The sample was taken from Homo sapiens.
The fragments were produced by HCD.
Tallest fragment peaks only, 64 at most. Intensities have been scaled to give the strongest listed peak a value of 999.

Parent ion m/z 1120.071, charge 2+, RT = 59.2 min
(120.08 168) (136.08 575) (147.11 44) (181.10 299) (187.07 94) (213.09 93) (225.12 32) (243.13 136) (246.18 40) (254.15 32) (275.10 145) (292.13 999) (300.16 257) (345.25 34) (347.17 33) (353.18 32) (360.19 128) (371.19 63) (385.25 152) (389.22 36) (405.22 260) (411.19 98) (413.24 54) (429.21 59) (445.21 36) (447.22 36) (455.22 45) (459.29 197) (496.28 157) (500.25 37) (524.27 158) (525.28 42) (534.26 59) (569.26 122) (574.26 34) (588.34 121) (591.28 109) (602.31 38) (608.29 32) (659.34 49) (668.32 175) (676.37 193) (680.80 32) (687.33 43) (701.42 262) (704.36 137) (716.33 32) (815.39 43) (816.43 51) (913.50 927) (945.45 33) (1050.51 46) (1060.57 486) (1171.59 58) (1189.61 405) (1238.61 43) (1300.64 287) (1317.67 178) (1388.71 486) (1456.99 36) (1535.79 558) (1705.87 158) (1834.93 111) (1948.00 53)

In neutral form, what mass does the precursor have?
By the relation M = (m/z − 1.00728) × 2, M is 2238.127 Da.

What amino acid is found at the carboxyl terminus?
The residue is lysine (K).

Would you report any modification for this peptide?
No modification to report.

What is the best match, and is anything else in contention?
YQLEGIFAQEFPDLENVVK
How sure: confident

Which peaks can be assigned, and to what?
y1 at 147.11; y2 at 246.18; y3 at 345.25; y4 at 459.29; y5 at 588.34; y6 at 701.42; y8 at 913.50; y9 at 1060.57; y10 at 1189.61; y11 at 1317.67; y11++ at 659.34; y12 at 1388.71; y13 at 1535.79; y15 at 1705.87; y16 at 1834.93; y17 at 1948.00; b2 at 292.13; b3 at 405.22; b4 at 534.26; b5 at 591.28; b6 at 704.36; y10-H2O at 1171.59; y11-NH3 at 1300.64; y14-NH3++ at 816.43; b2-NH3 at 275.10; b6-NH3 at 687.33; a6 at 676.37; int. EG at 187.07; int. PD at 213.09; int. LE-H2O at 225.12; int. LE at 243.13; int. LEG at 300.16; int. FAQ at 347.17; int. QLE-H2O at 353.18; int. QLE at 371.19; int. GIFA at 389.22; int. LEGI at 413.24; int. PDLE at 455.22; int. PDLEN at 569.26; int. PDLENV at 668.32; immonium F at 120.08; immonium Y at 136.08

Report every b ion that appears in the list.
b2, b3, b4, b5 and b6.